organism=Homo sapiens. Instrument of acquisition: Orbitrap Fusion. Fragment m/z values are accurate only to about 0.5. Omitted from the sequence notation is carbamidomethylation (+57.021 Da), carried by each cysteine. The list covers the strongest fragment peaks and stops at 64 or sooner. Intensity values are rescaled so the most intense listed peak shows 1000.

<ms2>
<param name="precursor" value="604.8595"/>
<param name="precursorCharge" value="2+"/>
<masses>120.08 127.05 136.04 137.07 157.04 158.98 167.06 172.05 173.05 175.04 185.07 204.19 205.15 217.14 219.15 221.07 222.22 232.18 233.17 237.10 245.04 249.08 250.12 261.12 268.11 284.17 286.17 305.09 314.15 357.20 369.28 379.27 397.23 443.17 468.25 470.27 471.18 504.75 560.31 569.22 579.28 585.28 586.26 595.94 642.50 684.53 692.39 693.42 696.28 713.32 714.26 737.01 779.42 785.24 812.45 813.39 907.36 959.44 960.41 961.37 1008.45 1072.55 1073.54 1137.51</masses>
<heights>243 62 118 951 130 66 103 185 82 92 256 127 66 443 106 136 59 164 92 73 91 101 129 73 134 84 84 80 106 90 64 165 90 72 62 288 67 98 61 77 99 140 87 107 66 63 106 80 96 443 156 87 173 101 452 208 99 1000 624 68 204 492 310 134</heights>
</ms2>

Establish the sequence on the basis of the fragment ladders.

The precursor at m/z 604.8595 with charge 2+ has a neutral mass of 1207.704 Da.

y ions read from the C-terminal end; the starting point is water plus a proton (19.018):
y 185.07: +166.05 = an unread stretch
y 286.17: +101.10 = T
y 357.20: +71.03 = A
y 470.27: +113.07 = L/I
y 585.28: +115.01 = D
y 713.32: +128.04 = K/Q
y 812.45: +99.13 = V
y 959.44: +146.99 = F
y 1072.55: +113.11 = L/I
Difference between MH+ and the last y ion: 136.16 = an unread stretch

The b series goes from the N-terminus, and its starting value is a proton (1.007):
b 250.12: +249.11 = an unread stretch
b 397.23: +147.11 = F

From these steps alone: [136.16]LFV(K/Q)DLAT[166.05]. L = Leu or Ile.

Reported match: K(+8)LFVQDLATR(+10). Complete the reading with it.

136.16 = K(+8) (calculated 136.109)
166.05 = R(+10) (calculated 166.109)
Its calculated mass is 1207.704 Da, and the precursor gives 1207.704.

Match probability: 99%
What each peak is:
185.07,y1 +R(+10)
286.17,y2 +T
357.20,y3 +A
470.27,y4 +L
585.28,y5 +D
713.32,y6 +Q
812.45,y7 +V
959.44,y8 +F
1072.55,y9 +L
250.12,b2 +K(+8)L
397.23,b3 +F
167.06,y1-H2O
268.11,y2-H2O
696.28,y6-NH3
232.18,b2-H2O
379.27,b3-H2O
369.28,a3
468.25,a4
595.94,parent-H2O 2+
120.08,imm F
471.18,y4 13C
714.26,y6 13C
813.39,y7 13C
960.41,y8 13C
1073.54,y9 13C